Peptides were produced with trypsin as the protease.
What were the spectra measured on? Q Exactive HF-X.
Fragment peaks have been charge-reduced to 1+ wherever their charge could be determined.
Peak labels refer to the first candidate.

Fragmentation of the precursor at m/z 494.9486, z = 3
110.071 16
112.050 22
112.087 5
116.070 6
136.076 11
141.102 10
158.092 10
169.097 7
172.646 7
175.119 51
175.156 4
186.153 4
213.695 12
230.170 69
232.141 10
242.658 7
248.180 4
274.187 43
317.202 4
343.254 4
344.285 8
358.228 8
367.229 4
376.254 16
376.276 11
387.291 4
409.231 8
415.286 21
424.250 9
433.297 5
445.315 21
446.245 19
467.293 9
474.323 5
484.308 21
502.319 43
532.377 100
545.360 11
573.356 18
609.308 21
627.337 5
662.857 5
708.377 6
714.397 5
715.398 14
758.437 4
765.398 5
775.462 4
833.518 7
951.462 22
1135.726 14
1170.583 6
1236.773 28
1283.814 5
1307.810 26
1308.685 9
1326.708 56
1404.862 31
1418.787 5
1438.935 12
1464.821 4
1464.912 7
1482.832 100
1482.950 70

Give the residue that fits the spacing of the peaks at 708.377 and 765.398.
It works out to 57.021, which fits glycine (G) (residue mass 57.021).

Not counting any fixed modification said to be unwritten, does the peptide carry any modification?
Yes - a TMT 6/10/11-plex tag on the N-terminus and a TMT 6/10/11-plex tag on K8.

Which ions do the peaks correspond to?
y1 (175.119), y2 (532.377), y5 (775.462), b1 (317.202), b2 (446.245), b3 (609.308), b4 (708.377), b5 (765.398), b7 (951.462), y1-17 (158.092), y5-17 (758.437), p (1482.832), Imm-R-17 (112.087), Imm-Y (136.076), cleaved tag (230.170)

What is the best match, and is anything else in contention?
(+229.16)-SEYVGADK(+229.16)R
Probability correct: 0.99
Other contenders: none

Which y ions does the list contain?
y1, y2 and y5.

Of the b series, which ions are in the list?
b1, b2, b3, b4, b5 and b7.

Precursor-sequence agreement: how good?
-0.3 ppm, based on a calculated m/z of 494.9487.

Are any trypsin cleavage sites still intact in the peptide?
Cleavage was missed after K8, for a total of 1.